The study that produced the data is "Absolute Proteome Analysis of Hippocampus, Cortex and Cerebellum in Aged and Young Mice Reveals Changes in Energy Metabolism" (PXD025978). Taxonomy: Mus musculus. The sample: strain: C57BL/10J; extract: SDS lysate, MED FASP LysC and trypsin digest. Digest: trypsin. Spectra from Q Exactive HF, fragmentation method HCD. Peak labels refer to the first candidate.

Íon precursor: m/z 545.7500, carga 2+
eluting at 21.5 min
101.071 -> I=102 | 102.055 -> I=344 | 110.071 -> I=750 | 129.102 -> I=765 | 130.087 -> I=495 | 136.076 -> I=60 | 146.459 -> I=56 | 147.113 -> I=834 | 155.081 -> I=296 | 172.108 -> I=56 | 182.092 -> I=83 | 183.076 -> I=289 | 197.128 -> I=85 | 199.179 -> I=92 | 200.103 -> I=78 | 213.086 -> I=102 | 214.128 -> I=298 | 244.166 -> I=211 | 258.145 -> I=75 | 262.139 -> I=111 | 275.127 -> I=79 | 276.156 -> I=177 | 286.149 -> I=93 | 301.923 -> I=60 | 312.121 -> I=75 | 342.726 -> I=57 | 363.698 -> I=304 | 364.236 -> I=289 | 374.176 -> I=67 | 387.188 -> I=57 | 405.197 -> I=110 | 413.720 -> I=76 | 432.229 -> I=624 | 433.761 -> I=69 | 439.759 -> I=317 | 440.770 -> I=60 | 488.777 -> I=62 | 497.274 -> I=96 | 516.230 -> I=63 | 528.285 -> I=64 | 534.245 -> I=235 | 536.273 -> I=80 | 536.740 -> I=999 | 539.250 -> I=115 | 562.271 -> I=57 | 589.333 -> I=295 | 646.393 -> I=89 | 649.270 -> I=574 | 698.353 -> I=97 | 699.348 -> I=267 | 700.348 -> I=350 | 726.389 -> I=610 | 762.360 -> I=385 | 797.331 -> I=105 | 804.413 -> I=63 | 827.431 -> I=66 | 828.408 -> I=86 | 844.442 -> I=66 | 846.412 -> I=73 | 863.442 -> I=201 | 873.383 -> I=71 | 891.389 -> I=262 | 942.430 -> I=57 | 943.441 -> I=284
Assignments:
y1: 147.113
y2: 276.156
y3: 405.197
y4: 534.245
y5: 649.270
y6: 762.360
y7: 891.389
b2: 200.103
y1-H2O: 129.102
y1-NH3: 130.087
y2-H2O: 258.145
y3-H2O: 387.188
y4-H2O: 516.230
y7-H2O: 873.383
b2-H2O: 182.092
b2-NH3: 183.076
b3-NH3: 312.121
b5-H2O: 539.250
b7-H2O: 797.331
a1: 101.071
a2: 172.108
parent-H2O++: 536.740
imm E: 102.055
What it could be:
* QAELDEEEK (0.99)
Modifications: none
Precursor mass error: +2.6 ppm
Explained intensity: 47%
Backbone bonds with an ion: 7 of 8
Measured neutral mass: 1089.485 Da